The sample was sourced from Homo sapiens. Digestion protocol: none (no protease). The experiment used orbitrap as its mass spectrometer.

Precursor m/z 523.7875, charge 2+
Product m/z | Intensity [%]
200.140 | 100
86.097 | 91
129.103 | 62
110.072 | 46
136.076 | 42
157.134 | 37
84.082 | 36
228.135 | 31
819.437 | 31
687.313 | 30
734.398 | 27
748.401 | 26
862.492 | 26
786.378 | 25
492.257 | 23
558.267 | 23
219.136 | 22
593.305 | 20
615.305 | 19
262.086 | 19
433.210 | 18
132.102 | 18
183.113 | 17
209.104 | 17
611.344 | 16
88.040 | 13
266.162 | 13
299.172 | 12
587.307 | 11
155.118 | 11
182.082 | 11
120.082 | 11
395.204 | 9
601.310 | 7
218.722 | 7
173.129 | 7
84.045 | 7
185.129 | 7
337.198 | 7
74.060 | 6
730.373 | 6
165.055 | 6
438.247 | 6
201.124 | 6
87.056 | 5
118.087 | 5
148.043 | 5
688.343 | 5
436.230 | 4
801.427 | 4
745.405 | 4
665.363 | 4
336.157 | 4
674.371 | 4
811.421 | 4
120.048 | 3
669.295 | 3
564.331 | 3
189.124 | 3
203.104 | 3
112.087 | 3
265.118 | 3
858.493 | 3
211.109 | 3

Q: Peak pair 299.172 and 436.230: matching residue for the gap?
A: It works out to 137.058, which fits histidine (H) (residue mass 137.059).

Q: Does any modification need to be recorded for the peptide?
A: Nope.

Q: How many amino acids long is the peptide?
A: Number of residues: 9.

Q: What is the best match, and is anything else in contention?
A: NLAHKTYSL
ID confidence: 99%

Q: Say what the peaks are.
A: 74.06 = imm T | 84.08 = imm K-NH3 | 86.10 = imm L/I | 87.06 = a_1 | 110.07 = imm H | 132.10 = y_1 | 136.08 = imm Y | 157.13 = internal LA-CO | 185.13 = internal LA | 200.14 = a_2 | 201.12 = y_2-H2O | 209.10 = internal AH | 211.11 = b_2-NH3 | 219.14 = y_2 | 228.14 = b_2 | 265.12 = internal TY | 266.16 = internal HK | 299.17 = b_3 | 337.20 = internal AHK | 436.23 = b_4 | 438.25 = internal AHKT | 564.33 = b_5 | 611.34 = y_5 | 665.36 = b_6 | 748.40 = y_6 | 801.43 = y_7-H2O | 811.42 = b_7-NH3 | 819.44 = y_7

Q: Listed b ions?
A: b2, b3, b4, b5 and b6.